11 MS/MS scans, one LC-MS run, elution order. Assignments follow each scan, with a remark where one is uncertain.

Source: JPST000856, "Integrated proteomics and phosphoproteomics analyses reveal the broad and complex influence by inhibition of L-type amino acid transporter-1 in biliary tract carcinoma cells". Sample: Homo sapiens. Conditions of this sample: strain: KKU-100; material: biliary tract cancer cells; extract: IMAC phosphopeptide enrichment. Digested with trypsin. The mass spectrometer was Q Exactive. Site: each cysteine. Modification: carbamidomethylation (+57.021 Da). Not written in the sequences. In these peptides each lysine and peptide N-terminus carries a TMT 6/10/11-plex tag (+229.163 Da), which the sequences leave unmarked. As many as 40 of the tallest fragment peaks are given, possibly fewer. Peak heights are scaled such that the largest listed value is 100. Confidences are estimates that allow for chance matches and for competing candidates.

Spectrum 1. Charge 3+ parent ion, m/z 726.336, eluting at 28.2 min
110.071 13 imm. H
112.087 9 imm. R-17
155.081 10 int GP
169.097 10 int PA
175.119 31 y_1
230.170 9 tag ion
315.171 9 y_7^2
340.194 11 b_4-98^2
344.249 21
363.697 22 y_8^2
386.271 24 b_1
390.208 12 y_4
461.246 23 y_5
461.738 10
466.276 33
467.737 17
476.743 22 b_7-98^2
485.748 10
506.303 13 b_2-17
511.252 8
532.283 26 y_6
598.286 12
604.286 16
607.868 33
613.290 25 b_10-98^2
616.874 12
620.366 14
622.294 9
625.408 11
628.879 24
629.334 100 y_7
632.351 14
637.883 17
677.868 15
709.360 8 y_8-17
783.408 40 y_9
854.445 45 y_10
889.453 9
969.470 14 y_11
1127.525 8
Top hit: RHSS[+79.9663]TGDSADAGPPAAGSAR
Probability correct: 0.60
Not ruled out: RHS[+79.9663]STGDSADAGPPAAGSAR (confidence 0.35)

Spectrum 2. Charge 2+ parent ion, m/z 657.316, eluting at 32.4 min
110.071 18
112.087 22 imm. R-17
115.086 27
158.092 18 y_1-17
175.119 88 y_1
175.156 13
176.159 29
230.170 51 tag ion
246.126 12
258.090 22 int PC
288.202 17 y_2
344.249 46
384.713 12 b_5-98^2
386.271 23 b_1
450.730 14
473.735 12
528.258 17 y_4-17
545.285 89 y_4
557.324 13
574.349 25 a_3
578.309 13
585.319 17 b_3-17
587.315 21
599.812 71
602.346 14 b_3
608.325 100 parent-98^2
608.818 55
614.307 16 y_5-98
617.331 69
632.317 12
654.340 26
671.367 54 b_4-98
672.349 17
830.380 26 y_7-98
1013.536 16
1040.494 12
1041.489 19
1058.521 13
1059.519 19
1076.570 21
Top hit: RSES[+79.9663]PCLR
Probability correct: 0.99
Bond coverage: 5 of 7
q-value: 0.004

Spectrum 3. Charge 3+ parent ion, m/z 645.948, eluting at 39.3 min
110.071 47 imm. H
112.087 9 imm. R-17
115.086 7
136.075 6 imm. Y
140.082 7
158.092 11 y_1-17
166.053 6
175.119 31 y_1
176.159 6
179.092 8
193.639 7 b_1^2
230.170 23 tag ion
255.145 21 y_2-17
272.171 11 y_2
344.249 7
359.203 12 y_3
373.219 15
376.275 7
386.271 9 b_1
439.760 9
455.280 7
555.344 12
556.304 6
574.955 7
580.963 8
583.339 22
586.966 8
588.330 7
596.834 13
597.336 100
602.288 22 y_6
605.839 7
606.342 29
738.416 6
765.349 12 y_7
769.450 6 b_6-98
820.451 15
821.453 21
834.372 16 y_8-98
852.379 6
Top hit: RLSGGS[+79.9663]HS[+79.9663]YGGESPR
Probability correct: 0.50
Not ruled out: RLS[+79.9663]GGSHS[+79.9663]YGGESPR (confidence 0.45)

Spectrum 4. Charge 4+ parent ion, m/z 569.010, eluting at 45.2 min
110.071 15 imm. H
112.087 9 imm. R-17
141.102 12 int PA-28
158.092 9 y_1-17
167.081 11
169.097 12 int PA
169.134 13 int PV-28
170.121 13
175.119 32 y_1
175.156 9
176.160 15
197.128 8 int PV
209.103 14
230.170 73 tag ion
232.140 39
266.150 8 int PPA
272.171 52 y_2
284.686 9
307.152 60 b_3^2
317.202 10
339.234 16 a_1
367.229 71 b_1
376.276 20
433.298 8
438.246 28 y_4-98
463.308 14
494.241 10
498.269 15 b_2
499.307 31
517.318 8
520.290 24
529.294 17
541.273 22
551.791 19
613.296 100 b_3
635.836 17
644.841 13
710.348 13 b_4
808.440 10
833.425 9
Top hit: HMDPPPAPVQDRS[+79.9663]PS[+79.9663]PR
Probability correct: 0.90
Bond coverage: 6 of 16
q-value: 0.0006

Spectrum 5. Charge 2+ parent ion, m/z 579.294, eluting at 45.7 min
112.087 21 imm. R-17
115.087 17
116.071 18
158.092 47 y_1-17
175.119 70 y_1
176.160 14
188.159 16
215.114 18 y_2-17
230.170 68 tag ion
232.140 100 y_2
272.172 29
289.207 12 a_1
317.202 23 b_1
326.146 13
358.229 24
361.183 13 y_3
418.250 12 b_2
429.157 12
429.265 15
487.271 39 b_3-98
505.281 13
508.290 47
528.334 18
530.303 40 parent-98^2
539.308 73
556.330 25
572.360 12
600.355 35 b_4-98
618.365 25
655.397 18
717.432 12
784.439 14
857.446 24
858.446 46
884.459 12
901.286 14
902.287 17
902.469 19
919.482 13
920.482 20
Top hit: STS[+79.9663]LVEGR
Probability correct: 0.98
Bond coverage: 5 of 7
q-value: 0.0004

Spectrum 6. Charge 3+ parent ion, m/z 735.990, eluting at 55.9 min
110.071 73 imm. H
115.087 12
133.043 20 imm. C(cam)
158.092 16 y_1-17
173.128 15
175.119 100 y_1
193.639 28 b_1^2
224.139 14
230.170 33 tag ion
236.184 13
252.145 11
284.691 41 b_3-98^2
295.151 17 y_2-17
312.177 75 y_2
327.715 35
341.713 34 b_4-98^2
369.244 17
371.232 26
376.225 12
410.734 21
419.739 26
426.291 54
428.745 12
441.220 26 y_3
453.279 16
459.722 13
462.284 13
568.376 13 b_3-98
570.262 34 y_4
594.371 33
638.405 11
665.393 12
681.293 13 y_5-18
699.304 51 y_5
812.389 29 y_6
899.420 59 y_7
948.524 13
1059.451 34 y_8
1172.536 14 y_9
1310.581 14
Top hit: RLS[+79.9663]NSS[+79.9663]LCSIEEEHR
Probability correct: 0.70
Not ruled out: RLS[+79.9663]NS[+79.9663]SLCSIEEEHR (confidence 0.25)

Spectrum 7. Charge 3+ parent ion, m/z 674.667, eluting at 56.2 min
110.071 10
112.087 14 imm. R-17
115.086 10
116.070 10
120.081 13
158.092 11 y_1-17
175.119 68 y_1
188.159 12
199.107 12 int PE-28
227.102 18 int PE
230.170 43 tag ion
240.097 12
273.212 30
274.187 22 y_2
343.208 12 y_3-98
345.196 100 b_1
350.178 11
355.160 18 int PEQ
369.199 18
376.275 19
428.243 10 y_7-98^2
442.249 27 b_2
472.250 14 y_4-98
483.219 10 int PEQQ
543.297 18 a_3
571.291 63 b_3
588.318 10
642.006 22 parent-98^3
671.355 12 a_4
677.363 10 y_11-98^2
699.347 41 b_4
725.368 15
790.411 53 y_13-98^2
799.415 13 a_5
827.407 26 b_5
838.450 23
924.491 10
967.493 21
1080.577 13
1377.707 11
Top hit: DPEQQLELNRES[+79.9663]VR
Probability correct: 0.99
Bond coverage: 7 of 13
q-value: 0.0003

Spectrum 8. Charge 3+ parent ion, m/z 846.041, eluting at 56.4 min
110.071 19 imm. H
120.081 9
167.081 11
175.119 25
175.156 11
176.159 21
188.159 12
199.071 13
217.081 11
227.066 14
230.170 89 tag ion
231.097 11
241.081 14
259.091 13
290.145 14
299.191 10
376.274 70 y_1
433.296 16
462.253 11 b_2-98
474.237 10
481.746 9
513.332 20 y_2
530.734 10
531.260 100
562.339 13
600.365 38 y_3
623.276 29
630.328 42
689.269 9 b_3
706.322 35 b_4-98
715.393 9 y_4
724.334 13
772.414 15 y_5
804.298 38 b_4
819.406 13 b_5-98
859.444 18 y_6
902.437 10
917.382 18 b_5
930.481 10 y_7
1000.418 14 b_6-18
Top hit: S[+79.9663]YEDLTESEDGAASGDSHK
Probability correct: 0.99
Bond coverage: 10 of 18
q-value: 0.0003

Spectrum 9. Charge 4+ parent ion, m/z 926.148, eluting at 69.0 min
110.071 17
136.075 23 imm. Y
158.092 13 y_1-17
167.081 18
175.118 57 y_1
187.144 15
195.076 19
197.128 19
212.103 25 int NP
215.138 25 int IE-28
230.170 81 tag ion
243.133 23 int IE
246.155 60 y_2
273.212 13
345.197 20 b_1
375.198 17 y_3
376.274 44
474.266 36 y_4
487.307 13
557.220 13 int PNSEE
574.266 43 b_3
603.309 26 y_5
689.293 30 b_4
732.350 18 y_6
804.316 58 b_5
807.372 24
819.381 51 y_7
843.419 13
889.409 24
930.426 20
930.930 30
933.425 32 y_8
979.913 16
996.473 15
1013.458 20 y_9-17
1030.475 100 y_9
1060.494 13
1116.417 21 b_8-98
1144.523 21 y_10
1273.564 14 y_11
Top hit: DNDDDQS[+79.9663]DKGTYT[+79.9663]IELENPNSEEVEAR
Probability correct: 0.25
Not ruled out: DNDDDQS[+79.9663]DKGT[+79.9663]YTIELENPNSEEVEAR (confidence 0.25); DNDDDQS[+79.9663]DKGTY[+79.9663]TIELENPNSEEVEAR (confidence 0.20); DNDDDQSDKGT[+79.9663]YT[+79.9663]IELENPNSEEVEAR (confidence 0.10); something unlisted (confidence 0.20)

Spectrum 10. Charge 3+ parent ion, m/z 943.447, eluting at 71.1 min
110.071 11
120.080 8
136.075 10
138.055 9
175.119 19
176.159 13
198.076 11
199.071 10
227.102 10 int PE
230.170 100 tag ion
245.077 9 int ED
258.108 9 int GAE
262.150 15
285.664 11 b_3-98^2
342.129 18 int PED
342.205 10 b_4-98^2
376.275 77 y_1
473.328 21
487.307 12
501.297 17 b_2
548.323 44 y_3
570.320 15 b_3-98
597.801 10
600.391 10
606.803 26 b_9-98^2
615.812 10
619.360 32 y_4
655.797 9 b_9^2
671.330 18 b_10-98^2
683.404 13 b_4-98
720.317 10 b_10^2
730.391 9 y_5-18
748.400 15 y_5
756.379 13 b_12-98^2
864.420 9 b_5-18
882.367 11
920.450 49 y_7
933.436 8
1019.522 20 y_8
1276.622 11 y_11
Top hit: RDS[+79.9663]LTSPEDELGAEVGDEAGDK
Probability correct: 0.99
Bond coverage: 10 of 21
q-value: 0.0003

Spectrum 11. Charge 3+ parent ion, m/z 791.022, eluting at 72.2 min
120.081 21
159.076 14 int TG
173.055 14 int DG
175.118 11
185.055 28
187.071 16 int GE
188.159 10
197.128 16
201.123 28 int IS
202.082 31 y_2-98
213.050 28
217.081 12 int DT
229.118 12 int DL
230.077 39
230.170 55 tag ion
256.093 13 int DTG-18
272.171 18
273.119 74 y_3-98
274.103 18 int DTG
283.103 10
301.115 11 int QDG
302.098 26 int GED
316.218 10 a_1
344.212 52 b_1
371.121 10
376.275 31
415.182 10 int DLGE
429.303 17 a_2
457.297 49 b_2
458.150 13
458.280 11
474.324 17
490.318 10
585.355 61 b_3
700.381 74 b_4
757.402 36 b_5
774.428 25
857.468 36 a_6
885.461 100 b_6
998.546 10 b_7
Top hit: NLQDGQISDTGDLGEDIAS[+79.9663]N
Probability correct: 0.75
Not ruled out: NLQDGQIS[+79.9663]DTGDLGEDIASN (confidence 0.10); NLQDGQISDT[+79.9663]GDLGEDIASN (confidence 0.05)